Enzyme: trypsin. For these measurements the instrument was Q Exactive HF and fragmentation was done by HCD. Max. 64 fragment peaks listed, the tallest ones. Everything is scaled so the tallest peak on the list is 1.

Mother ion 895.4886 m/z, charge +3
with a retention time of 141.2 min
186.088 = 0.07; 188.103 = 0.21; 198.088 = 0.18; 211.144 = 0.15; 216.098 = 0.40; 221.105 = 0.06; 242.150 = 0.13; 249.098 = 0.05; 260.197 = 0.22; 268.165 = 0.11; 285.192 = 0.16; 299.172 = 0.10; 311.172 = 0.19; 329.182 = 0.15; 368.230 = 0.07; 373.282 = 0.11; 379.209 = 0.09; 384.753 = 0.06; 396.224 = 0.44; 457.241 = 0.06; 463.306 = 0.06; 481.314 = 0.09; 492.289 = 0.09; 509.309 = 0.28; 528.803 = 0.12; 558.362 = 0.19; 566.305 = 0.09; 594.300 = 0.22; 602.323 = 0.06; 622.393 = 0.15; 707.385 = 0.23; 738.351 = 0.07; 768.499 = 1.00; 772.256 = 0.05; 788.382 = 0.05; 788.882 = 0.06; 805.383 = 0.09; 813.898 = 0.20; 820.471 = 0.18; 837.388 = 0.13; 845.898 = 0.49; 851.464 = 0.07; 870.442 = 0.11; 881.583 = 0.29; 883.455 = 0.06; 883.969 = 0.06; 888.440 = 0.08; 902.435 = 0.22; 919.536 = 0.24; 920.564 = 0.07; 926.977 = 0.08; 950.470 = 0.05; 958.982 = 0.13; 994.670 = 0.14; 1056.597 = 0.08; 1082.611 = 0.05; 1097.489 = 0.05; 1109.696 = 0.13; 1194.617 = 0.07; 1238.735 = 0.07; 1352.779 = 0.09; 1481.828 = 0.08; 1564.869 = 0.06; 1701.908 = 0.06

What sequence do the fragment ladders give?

Neutral precursor mass: 2683.444 Da, from m/z 895.4886 at charge 3+.

Beginning at water plus a proton (19.018), read the y ions from the C-terminus:
y2 260.197: +241.179 = possibly K + L/I
y3 373.282: +113.085 = L/I
y5 558.362: +185.080 = possibly A + N, or G + Q
y7 768.499: +210.137 = possibly L/I + P
y8 881.583: +113.084 = L/I
y9 994.670: +113.087 = L/I
y10 1109.696: +115.026 = D
y11 1238.735: +129.039 = E
y12 1352.779: +114.044 = N
y13 1481.828: +129.049 = E
Last y ion to MH+: 1202.62 = unidentified residues

In the b series, reading runs from the N-terminus and begins at a proton (1.007):
b2 216.098: +215.091 = possibly N + T, or Q + S
b3 329.182: +113.084 = L/I
b4 457.241: +128.059 = Q
b5 594.300: +137.059 = H
b6 707.385: +113.085 = L/I
b7 820.471: +113.086 = L/I
b8 919.536: +99.065 = V
b9 1056.597: +137.061 = H

Joining the ladders at b 1056.597 and y 1481.828: 147.03 = M(+15.99)

The steps fix <gap 215.091>LQHLLVHM(+15.99)ENEDLL<gap 210.137><gap 185.080>L<gap 241.179>, where a mass stands for residues that they leave open. L = Leu or Ile.

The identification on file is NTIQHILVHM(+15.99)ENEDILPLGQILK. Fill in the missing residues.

Gap 215.091 -> NT (215.091)
Gap 210.137 -> PL (210.137)
Gap 185.080 -> GQ (185.080)
Gap 241.179 -> LK (241.179)
Calculated mass 2683.437 Da; observed 2683.444 Da.

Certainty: 99%
Fragment annotation:
- 260.197: y2
- 373.282: y3
- 558.362: y5
- 768.499: y7
- 384.753: y7++
- 881.583: y8
- 994.670: y9
- 1109.696: y10
- 1238.735: y11
- 1352.779: y12
- 1481.828: y13
- 883.455: y15++
- 216.098: b2
- 329.182: b3
- 457.241: b4
- 594.300: b5
- 707.385: b6
- 820.471: b7
- 919.536: b8
- 1056.597: b9
- 528.803: b9++
- 602.323: b10++
- 788.382: b13++
- 845.898: b14++
- 902.435: b15++
- 958.982: b16++
- 1564.869: y14-CH4SO
- 1701.908: y15-CH4SO
- 851.464: y15-CH4SO++
- 198.088: b2-H2O
- 311.172: b3-H2O
- 837.388: b14-NH3++
- 950.470: b16-NH3++
- 188.103: a2
- 566.305: a5
- 186.088: int(GQ)
- 211.144: int(LP)
- 242.150: int(IQ)
- 268.165: int(PLG)
- 299.172: int(LGQ)
- 379.209: int(IQH)
- 396.224: int(PLGQ)
- 463.306: int(HILV)
- 509.309: int(PLGQI)
- 622.393: int(PLGQIL)
- 788.882: b13++ isotope